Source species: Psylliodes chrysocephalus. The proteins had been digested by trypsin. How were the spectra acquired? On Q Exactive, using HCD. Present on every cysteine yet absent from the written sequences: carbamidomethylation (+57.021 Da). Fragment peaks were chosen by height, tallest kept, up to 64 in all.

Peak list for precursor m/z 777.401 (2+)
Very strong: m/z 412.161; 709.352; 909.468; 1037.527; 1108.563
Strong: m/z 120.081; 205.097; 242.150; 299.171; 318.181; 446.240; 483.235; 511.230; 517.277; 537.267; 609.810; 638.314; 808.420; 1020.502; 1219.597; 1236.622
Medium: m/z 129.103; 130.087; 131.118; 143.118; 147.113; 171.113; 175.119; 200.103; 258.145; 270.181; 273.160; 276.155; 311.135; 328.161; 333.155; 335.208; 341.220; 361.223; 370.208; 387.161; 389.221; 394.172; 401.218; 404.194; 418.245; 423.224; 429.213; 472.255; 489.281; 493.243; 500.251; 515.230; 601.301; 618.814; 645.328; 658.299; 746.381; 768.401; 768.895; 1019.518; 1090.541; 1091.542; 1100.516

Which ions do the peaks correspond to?
147.11,y1
276.16,y2
423.22,y3
537.27,y4
638.31,y5
709.35,y6
808.42,y7
909.47,y8
1037.53,y9
1108.56,y10
1236.62,y11
618.81,y11++
205.10,b2
318.18,b3
446.24,b4
517.28,b5
746.38,b7
129.10,y1-H2O
130.09,y1-NH3
258.15,y2-H2O
1019.52,y9-H2O
1020.50,y9-NH3
1091.54,y10-NH3
1219.60,y11-NH3
609.81,y11-H2O++
429.21,b4-NH3
500.25,b5-NH3
418.25,a4
489.28,a5
768.40,precursor-H2O++
768.90,precursor-NH3++
143.12,internal GI-CO
171.11,internal GI
200.10,internal QA
242.15,internal IQ
299.17,internal GIQ
328.16,internal QAQ
370.21,internal GIQA
120.08,imm F

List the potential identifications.
FGIQAQTVATNFEK
How sure: very strong

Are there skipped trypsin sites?
It has none.

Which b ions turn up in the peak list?
b2, b3, b4, b5 and b7.

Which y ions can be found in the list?
y1, y2, y3, y4, y5, y6, y7, y8, y9, y10 and y11.